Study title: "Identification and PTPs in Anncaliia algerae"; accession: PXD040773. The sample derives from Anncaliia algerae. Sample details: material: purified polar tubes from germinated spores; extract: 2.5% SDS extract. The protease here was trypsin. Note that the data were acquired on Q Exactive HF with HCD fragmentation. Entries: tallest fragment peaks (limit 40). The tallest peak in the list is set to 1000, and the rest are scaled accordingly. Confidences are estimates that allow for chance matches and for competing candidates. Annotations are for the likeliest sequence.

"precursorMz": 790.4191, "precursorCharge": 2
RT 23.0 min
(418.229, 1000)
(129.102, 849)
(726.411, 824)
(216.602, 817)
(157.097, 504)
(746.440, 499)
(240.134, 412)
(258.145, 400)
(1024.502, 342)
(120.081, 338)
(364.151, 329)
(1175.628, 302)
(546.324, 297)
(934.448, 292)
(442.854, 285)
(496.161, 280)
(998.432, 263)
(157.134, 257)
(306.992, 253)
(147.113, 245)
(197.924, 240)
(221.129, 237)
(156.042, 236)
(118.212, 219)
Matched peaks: Imm-F at 120.08, a2 at 129.10, y1 at 147.11, b2 at 157.10, b3-H2O at 240.13, b3 at 258.15, internal TFD at 364.15, y4 at 418.23, y5 at 546.32, y7 at 746.44, y12 at 1175.63
Candidate: GVTFDSGGISIKPSSK
Conf.: 0.90
Other possibilities: n/a
Formula: C69H114N18O24
Precursor error: -1.1 ppm
Matched intensity: 53%
Protein match: leucyl aminopeptidase (H312_03374, A0A059EWH2)